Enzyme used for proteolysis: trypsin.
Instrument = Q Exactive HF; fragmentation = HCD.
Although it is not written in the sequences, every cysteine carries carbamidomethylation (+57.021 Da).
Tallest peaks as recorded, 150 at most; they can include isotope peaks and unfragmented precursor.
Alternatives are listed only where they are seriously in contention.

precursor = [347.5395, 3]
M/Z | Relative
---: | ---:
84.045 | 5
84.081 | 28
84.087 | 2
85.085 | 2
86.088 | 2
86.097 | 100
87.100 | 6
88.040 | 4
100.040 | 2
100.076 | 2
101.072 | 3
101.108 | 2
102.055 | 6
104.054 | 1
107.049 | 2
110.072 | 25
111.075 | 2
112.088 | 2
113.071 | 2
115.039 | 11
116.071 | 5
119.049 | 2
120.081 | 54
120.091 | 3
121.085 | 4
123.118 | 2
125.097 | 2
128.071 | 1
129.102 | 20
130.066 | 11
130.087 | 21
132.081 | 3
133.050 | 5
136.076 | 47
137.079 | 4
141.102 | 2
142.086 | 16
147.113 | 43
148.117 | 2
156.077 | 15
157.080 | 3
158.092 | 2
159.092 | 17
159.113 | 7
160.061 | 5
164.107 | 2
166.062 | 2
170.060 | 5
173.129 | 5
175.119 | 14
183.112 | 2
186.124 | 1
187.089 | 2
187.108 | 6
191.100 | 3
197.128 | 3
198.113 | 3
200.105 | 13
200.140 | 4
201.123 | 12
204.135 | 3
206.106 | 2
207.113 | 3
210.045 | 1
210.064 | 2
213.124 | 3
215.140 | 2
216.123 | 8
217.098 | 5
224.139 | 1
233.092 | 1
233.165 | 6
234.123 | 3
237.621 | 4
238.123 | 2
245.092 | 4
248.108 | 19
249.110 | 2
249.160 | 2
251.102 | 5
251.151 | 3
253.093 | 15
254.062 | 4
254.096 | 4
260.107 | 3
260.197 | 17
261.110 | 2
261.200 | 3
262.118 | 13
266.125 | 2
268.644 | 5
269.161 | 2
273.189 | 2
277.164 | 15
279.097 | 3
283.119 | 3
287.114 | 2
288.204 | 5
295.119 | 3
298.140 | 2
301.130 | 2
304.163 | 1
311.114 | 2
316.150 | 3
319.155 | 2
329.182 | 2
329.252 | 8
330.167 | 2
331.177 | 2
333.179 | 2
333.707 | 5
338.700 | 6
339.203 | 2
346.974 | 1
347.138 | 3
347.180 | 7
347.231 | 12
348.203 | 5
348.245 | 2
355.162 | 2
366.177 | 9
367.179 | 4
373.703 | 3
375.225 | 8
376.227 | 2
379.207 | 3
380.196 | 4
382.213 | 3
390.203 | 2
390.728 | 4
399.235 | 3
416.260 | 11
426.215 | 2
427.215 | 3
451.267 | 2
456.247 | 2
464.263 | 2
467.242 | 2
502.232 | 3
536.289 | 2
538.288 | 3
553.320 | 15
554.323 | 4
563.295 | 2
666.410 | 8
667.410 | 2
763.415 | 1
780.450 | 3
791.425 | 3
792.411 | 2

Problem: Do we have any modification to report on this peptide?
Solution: No reportable modification.

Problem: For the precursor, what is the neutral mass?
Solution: 1039.597 Da, where the mass equals 3 times (m/z − 1.00728).

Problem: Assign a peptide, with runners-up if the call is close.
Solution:
  IFNLHQIR [very strong]

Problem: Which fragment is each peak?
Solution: 84.045 imm. Q-NH3, 86.097 imm. L/I, 87.100 imm. L/I isotope, 101.072 imm. Q, 110.072 imm. H, 111.075 imm. H isotope, 112.088 imm. R-NH3, 120.081 imm. F, 121.085 imm. F isotope, 158.092 y1-NH3, 175.119 y1, 233.165 a2, 277.164 y4++, 288.204 y2, 333.707 y5++, 379.207 int LHQ, 382.213 y6-NH3++, 390.728 y6++, 399.235 y3-NH3, 416.260 y3, 464.263 y7++, 536.289 y4-NH3, 553.320 y4, 554.323 y4 isotope, 666.410 y5, 667.410 y5 isotope, 763.415 y6-NH3, 780.450 y6

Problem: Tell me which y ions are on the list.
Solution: y1, y2, y3, y4, y5, y6 and y7.

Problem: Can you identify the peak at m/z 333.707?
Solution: The peak at m/z 333.707 is assigned to y5++, which represents the last 5 residues (LHQIR), charge 2+.